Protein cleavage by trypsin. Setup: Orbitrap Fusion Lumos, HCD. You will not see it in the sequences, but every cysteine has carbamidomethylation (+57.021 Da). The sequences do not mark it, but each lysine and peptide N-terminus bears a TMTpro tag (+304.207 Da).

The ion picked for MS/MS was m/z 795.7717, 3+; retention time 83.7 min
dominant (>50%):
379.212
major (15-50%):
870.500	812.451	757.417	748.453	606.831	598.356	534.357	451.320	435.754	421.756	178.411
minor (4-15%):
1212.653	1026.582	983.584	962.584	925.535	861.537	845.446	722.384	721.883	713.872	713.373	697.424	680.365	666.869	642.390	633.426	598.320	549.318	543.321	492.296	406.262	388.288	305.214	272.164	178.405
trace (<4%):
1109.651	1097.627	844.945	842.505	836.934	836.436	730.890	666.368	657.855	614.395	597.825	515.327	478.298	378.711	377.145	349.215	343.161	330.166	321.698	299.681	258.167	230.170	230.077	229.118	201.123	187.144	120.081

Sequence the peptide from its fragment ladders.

The precursor, m/z 795.7717 with charge state 3+, has neutral mass 2384.293 Da.

In the y series, reading runs from the C-terminus and begins at water plus a proton (19.018):
y1 451.320: +432.302 = K(+304.21)
y2 598.356: +147.036 = M(+15.99)
y3 697.424: +99.068 = V
y4 812.451: +115.027 = D
y5 925.535: +113.084 = L/I
y6 1026.582: +101.047 = T
Subtract the last y ion from the whole peptide (MH+): 1358.72 = an unresolved gap

For the b series, read from the N-terminus and start from a proton (1.007):
b1 406.262: +405.255 = T with the terminal +304.21
b2 543.321: +137.059 = H
b3 642.390: +99.069 = V
b4 757.417: +115.027 = D
b5 870.500: +113.083 = L/I
b6 983.584: +113.084 = L/I
b7 1097.627: +114.043 = N
b8 1212.653: +115.026 = D

b 1212.653 plus y 1026.582 differs from the neutral mass plus two protons by 147.07 = F

Calculated mass 2384.291 Da; matched peptide THVDILNDFTLDVM(ox)K. The steps do not tell L from I, so the letters chosen there are not shown by the ladders.

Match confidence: 0.99
Matched peaks: y1 +K 451.32; y2 +M(ox) 598.36; y2^2 299.68; y3 +V 697.42; y3^2 349.22; y4 +D 812.45; y5 +L 925.54; y6 +T 1026.58; b1 +T 406.26; b2 +H 543.32; b2^2 272.16; b3 +V 642.39; b3^2 321.70; b4 +D 757.42; b4^2 379.21; b5 +I 870.50; b5^2 435.75; b6 +L 983.58; b6^2 492.30; b7 +N 1097.63; b7^2 549.32; b8 +D 1212.65; b8^2 606.83; b9^2 +F 680.37; b10^2 +T 730.89; b12^2 +LD 844.95; y2-CH4SO 534.36; y3-CH4SO 633.43; y4-CH4SO 748.45; y5-CH4SO 861.54; y6-CH4SO 962.58; y7-CH4SO 1109.65; b8-H2O^2 597.83; b8-NH3^2 598.32; b10-H2O^2 721.88; b12-NH3^2 836.44; a2 515.33; a3 614.40; a5 842.51; int. DI-CO 201.12; int. DI 229.12; int. ND 230.08; int. TLD 330.17; int. LND 343.16; int. NDF 377.15; Imm-F 120.08; intact tag 305.21; b10-H2O^2 iso1 722.38; b12-NH3^2 iso1 836.93